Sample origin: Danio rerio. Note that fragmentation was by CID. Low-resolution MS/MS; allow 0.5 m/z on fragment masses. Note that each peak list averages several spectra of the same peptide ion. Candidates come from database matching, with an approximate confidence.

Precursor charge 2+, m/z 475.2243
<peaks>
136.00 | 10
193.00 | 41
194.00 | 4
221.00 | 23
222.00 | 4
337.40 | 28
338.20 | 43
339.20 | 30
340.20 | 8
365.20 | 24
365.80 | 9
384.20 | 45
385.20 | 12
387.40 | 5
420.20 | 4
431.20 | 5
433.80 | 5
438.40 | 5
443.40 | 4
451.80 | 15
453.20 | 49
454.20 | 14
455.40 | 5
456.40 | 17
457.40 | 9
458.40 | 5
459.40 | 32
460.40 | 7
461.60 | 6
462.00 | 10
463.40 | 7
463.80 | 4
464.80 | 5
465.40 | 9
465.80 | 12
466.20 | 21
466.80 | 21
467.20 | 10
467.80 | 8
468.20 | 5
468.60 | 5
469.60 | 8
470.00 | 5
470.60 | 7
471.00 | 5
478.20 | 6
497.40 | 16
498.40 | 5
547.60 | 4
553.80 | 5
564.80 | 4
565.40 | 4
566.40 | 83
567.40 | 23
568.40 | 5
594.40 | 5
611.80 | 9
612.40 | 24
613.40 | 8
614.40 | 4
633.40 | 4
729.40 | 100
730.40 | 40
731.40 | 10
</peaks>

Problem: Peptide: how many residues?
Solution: 7 amino acid residues.

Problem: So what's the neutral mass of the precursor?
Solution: (m/z − 1.00728) × 2 = 948.434 Da.

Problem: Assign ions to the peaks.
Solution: 338.20 is y2 +YR, 453.20 is y3 +D, 566.40 is y4 +L, 729.40 is y5 +Y, 365.20 is y5^2+, 221.00 is b2 +GY, 384.20 is b3 +Y, 497.40 is b4 +L, 612.40 is b5 +D, 594.40 is b5-18, 193.00 is a2, 466.20 is p-18^2+, 136.00 is Imm-Y, 385.20 is b3 13C, 454.20 is y3 13C, 498.40 is b4 13C, 567.40 is y4 13C, 613.40 is b5 13C, 730.40 is y5 13C

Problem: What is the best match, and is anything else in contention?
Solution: GYYLDYR [fairly confident]

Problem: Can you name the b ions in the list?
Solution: b2, b3, b4 and b5.

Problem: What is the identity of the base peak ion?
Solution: m/z 729.40 is identified as y5, representing the last 5 residues (YLDYR), charge 1+.